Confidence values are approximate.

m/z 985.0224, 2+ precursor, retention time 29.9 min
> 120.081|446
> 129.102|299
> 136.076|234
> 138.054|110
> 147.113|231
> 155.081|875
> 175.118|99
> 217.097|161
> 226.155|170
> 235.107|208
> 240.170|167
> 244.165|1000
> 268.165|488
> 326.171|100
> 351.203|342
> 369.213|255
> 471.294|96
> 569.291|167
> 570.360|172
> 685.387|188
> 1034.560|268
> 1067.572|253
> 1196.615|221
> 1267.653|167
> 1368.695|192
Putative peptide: FSVPGLTAEGPEVDVNLPK [confident]
Modified residues: none
Elemental formula: C89H141N21O29
Calculated mass: 1968.0204 Da
Precursor mass error: +5.0 ppm
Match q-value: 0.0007
From protein: AHNAK nucleoprotein (AHNAK, A0A3Q2HJF2)
Location: 757-775
Measured neutral mass: 1968.030 Da
Order not fixed by the main ion series: F1-S2, V3-L6, G10-V13, N16-L17
Identified fragments: 244.165 [y2]; 155.081 [int. PG]; 268.165 [int. PGL]; 120.081 [immonium F]; 129.102 [y1-H2O]; 369.213 [int. PGLT]; 1067.572 [y10]; 147.113 [y1]; 1196.615 [y11]; 235.107 [b2]; 1368.695 [y13]; 685.387 [y6]; 570.360 [y5]; 226.155 [y2-H2O]; 1267.653 [y12]; 569.291 [int. PGLTAE]; 217.097 [b2-H2O]; 326.171 [int. PEV]; 471.294 [y4]

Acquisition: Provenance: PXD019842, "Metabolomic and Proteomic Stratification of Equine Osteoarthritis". Sample: Equus caballus. Sample details: material: synovial fluid; extract: ProteoMiner depleted. Digestion of the proteins employed trypsin. Acquisition instrument: Q Exactive.